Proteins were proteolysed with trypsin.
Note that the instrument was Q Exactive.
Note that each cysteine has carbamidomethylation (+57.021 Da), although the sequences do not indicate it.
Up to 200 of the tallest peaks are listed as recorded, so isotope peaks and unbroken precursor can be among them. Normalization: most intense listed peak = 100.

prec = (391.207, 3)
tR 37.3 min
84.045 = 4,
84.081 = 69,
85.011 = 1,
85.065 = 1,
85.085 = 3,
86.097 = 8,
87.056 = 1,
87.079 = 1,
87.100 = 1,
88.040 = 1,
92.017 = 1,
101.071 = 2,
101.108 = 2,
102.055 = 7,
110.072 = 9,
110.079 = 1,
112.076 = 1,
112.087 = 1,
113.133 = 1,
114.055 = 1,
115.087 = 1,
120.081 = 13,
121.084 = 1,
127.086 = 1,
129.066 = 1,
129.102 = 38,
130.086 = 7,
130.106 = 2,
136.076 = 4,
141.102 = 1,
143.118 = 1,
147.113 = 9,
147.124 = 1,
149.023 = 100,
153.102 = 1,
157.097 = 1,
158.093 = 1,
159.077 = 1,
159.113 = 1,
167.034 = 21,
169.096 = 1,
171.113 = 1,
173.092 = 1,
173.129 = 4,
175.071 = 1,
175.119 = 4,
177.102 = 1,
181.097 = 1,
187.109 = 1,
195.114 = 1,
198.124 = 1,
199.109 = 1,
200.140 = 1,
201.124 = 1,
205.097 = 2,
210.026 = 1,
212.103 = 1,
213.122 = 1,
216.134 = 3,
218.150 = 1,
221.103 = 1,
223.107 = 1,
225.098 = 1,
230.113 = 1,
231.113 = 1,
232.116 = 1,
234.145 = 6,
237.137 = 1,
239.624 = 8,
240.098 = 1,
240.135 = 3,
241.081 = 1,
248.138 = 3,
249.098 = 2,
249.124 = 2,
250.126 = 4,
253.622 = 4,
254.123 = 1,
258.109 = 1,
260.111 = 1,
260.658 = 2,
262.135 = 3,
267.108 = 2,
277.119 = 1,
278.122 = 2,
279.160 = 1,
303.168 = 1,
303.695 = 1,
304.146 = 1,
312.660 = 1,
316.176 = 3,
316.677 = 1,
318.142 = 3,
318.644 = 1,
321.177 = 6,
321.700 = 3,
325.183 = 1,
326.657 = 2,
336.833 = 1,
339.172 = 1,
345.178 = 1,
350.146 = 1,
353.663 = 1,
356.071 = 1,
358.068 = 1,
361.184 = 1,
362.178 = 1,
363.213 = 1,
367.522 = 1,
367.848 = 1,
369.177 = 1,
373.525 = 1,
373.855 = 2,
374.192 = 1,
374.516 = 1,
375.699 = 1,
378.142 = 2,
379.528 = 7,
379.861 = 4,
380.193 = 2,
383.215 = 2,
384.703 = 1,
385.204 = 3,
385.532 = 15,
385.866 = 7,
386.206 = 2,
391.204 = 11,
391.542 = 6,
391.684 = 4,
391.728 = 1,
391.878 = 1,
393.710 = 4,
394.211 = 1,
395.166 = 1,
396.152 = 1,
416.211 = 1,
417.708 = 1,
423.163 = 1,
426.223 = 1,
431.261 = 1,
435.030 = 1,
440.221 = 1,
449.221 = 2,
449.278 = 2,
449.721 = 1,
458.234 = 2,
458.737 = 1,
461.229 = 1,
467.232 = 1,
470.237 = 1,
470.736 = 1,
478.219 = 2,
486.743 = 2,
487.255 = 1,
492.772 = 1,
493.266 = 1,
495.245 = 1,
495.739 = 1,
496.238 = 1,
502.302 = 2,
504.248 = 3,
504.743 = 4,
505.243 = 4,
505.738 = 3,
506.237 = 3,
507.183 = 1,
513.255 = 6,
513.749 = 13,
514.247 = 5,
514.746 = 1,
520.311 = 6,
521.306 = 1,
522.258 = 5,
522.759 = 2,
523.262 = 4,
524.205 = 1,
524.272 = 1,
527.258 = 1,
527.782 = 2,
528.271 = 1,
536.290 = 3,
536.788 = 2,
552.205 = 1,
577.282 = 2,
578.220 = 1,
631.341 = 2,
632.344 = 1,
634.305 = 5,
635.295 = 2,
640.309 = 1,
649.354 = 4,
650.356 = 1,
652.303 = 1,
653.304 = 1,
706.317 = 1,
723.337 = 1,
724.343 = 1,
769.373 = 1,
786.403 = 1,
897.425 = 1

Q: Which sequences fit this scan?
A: KQEHEAKSSK
Confidence: very high

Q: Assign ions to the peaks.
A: imm. E-H2O (84.05), imm. K-NH3 (84.08), imm. K-NH3 M+1 (85.09), imm. Q (101.07), a(1)+ (101.11), imm. E (102.06), imm. H (110.07), b(2)-H2O++ (120.08), y(1)-H2O+ (129.10), y(1)-NH3+ (130.09), y(1)-H2O+ M+1 (130.11), y(1)+ (147.11), y(2)-H2O+ (216.13), y(2)+ (234.15), b(2)-NH3+ (240.14), b(4)-NH3++ (253.62), b(4)-NH3++ M+1 (254.12), y(5)++ (260.66), b(4)++ (262.14), y(3)-H2O+ (303.17), y(3)-NH3+ (304.15), y(6)-H2O++ (316.18), y(6)-H2O++ M+1 (316.68), b(5)-NH3++ (318.14), b(5)-NH3++ M+1 (318.64), y(3)+ (321.18), y(6)++ (325.18), b(5)++ (326.66), b(6)-NH3++ (353.66), b(6)++ (362.18), b(3)-NH3+ (369.18), EHE-H2O internal (378.14), y(7)-H2O++ (384.70), prec-H2O+++ (385.20), prec-NH3+++ (385.53), prec-NH3+++ M+1 (385.87), y(7)++ (393.71), y(7)++ M+1 (394.21), QEH internal (395.17), EHE internal (396.15), EAKS internal (416.21), b(7)-NH3++ (417.71), b(7)++ (426.22), y(4)-H2O+ (431.26), y(8)-H2O++ (449.22), y(4)+ (449.28), y(8)-H2O++ M+1 (449.72), y(8)++ (458.23), y(8)++ M+1 (458.74), b(8)-NH3++ (461.23), y(5)-H2O+ (502.30), b(9)-H2O++ (504.25), b(9)-NH3++ (504.74), b(9)-NH3++ M+1 (505.24), b(9)++ (513.26), y(9)-NH3++ (513.75), y(9)-NH3++ M+1 (514.25), y(9)-NH3++ M+2 (514.75), y(5)+ (520.31), y(9)++ (522.26), y(9)++ M+1 (522.76), y(6)-H2O+ (631.34), y(6)-H2O+ M+1 (632.34), y(6)+ (649.35), y(6)+ M+1 (650.36), b(5)+ (652.30), b(5)+ M+1 (653.30), b(6)-NH3+ (706.32), b(6)+ (723.34), b(6)+ M+1 (724.34), y(7)-NH3+ (769.37), y(7)+ (786.40)

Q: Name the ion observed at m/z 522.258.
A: The signal at m/z 522.258 corresponds to y(9)++, namely the last 9 residues (QEHEAKSSK), charge 2+.